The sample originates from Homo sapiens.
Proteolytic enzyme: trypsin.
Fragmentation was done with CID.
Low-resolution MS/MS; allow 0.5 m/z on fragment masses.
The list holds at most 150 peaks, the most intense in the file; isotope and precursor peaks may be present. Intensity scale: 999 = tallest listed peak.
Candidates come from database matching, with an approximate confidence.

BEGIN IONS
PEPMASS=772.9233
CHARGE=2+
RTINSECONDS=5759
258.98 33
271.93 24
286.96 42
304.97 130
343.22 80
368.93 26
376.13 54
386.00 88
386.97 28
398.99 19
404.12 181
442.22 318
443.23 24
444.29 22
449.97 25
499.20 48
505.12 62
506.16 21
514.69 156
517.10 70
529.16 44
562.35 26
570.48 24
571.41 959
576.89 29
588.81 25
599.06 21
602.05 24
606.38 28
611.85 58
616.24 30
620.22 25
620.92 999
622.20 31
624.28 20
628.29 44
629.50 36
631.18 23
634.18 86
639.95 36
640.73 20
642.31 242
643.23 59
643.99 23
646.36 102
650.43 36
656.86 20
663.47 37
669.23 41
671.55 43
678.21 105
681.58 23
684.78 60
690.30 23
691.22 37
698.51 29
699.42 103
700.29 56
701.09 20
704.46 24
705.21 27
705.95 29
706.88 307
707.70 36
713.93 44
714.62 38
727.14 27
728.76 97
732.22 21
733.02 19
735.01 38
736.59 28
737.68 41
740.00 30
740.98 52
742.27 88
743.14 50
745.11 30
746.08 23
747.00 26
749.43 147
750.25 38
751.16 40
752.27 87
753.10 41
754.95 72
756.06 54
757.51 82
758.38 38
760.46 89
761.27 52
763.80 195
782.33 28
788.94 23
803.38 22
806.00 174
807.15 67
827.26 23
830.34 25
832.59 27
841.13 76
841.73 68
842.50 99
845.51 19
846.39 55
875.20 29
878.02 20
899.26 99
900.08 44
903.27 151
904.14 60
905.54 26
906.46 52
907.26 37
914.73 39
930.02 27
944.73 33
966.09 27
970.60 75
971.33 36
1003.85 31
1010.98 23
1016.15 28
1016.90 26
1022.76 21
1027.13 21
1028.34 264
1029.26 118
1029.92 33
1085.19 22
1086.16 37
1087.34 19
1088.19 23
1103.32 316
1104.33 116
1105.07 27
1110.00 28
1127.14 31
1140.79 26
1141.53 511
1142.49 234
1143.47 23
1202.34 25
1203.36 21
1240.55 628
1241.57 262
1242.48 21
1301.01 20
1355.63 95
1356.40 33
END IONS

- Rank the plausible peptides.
  1) (+229.16)-LVSIGAEEIVDGN (confidence 99%)

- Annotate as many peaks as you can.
  304.97 y3+; 343.22 b1+; 386.00 y4-H2O+; 404.12 y4+; 442.22 b2+; 443.23 b2+ isotope; 517.10 y5+; 529.16 b3+; 624.28 b4-H2O+; 642.31 b4+; 643.23 b4+ isotope; 646.36 y6+; 699.42 b5+; 700.29 b5+ isotope; 752.27 b6-H2O+; 753.10 b6-H2O+ isotope; 763.80 precursor-H2O++; 899.26 b7+; 900.08 b7+ isotope; 903.27 y9+; 904.14 y9+ isotope; 1028.34 b8+; 1029.26 b8+ isotope; 1103.32 y11+; 1104.33 y11+ isotope; 1141.53 b9+; 1142.49 b9+ isotope; 1240.55 b10+; 1241.57 b10+ isotope; 1355.63 b11+